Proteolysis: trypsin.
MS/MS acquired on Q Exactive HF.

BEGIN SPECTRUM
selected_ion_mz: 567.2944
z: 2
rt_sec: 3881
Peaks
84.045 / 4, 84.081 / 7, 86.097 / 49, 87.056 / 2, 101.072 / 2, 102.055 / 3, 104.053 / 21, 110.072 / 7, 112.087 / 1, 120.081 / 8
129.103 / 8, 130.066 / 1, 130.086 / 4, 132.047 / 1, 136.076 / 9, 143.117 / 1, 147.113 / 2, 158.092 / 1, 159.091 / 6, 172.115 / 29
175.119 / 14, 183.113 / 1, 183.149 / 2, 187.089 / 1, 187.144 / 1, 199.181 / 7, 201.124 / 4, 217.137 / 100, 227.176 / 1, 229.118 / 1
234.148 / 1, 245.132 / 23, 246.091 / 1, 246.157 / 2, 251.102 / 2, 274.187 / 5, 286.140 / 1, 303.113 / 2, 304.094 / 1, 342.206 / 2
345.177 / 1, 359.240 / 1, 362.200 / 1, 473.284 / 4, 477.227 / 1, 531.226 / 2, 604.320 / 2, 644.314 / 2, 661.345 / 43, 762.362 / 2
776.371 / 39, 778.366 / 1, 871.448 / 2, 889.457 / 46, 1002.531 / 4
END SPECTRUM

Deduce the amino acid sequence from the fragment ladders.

Converting the precursor at m/z 567.2944 (2+) to neutral mass gives 1132.574 Da.

y-ion series, C-terminus onward, starting at 19.018 (water plus a proton):
y1 175.119: +156.101 = R
y2 246.157: +71.038 = A
y3 359.240: +113.083 = L/I
y4 473.284: +114.044 = N
y5 604.320: +131.036 = M
y6 661.345: +57.025 = G
y7 776.371: +115.026 = D
y8 889.457: +113.086 = L/I
From the final y ion to the whole peptide (MH+): 244.12 = a gap consistent with F + P, or L/I + M

Together the steps give <244.12>LDGMNLAR, with each open stretch written as its mass. Each L may be isoleucine.

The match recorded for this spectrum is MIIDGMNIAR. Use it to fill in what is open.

244.12 = MI (calculated 244.125)
Its calculated mass is 1132.573 Da, and the precursor gives 1132.574.

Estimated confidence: 0.99
Explained peaks: 86.097 = imm. L/I, 87.056 = imm. N, 104.053 = imm. M, 112.087 = imm. R-NH3, 158.092 = y(1)-NH3, 175.119 = y(1), 199.181 = II-CO internal, 201.124 = ID-CO internal, 217.137 = a(2), 227.176 = II internal, 229.118 = ID internal, 245.132 = b(2), 246.091 = MN internal, 246.157 = y(2), 286.140 = IDG internal, 303.113 = GMN internal, 304.094 = DGM internal, 359.240 = y(3), 473.284 = y(4), 604.320 = y(5), 644.314 = y(6)-NH3, 661.345 = y(6), 776.371 = y(7), 871.448 = y(8)-H2O, 889.457 = y(8)